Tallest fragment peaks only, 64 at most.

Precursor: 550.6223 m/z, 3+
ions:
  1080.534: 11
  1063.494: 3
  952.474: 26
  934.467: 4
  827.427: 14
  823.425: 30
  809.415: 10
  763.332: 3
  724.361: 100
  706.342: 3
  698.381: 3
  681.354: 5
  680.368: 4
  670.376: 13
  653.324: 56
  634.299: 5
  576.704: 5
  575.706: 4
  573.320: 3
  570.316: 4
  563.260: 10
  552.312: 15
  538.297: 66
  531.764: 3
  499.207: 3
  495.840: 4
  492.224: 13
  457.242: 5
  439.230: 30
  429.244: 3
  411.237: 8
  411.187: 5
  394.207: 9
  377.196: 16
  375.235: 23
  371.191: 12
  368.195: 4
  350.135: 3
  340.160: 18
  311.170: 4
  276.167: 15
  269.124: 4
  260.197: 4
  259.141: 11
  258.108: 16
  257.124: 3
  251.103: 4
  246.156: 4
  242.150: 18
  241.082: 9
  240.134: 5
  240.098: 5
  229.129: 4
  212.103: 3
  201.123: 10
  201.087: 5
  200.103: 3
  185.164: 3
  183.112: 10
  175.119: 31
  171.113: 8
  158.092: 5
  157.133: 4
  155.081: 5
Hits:
1. AGAGTVLQEVADYVTR 0.99
Precursor mass error: +1.8 ppm; Matched intensity: 79%; From protein: L-aspartate oxidase (SPO3244, Q5LNG1); Taxon: Ruegeria pomeroyi; Observed mass: 1648.845 Da; Order not fixed by the main ion series: A1-A3, T5-V6
Interpreted peaks:
| m/z | ion |
|---|---|
| 724.361 | y6 |
| 538.297 | y4 |
| 653.324 | y5 |
| 175.119 | y1 |
| 823.425 | y7 |
| 439.230 | b6-H2O |
| 952.474 | y8 |
| 375.235 | y3 |
| 340.160 | b5-H2O |
| 242.150 | internal LQ |
| 258.108 | internal QE |
| 276.167 | y2 |
| 552.312 | b7-H2O |
| 827.427 | b9 |
| 371.191 | internal LQE |
| 259.141 | y2-NH3 |
| 1080.534 | y9 |
| 809.415 | b9-H2O |
| 183.112 | internal TV-H2O |
| 201.123 | internal TV |
| 171.113 | internal VA |
| 158.092 | y1-NH3 |
| 681.354 | b8-NH3 |
| 457.242 | b6 |
| 240.098 | internal QE-H2O |
| 570.316 | b7 |
| 680.368 | b8-H2O |
| 934.467 | y8-H2O |
| 229.129 | a4 |
| 698.381 | b8 |
| 1063.494 | y9-NH3 |
| 531.764 | y9-H2O^2 |
| 200.103 | b3 |
| 257.124 | b4 |
| 350.135 | internal ADY |
| 706.342 | y6-H2O |
| 429.244 | a6 |

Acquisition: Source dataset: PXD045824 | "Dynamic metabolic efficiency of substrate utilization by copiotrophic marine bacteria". Organisms in this study: Alteromonas macleodii and Ruegeria pomeroyi DSS-3. Experimental condition: strain: DSS-3; material: cells; medium: acetate. For digestion, trypsin was used. MS/MS acquired on Orbitrap Fusion.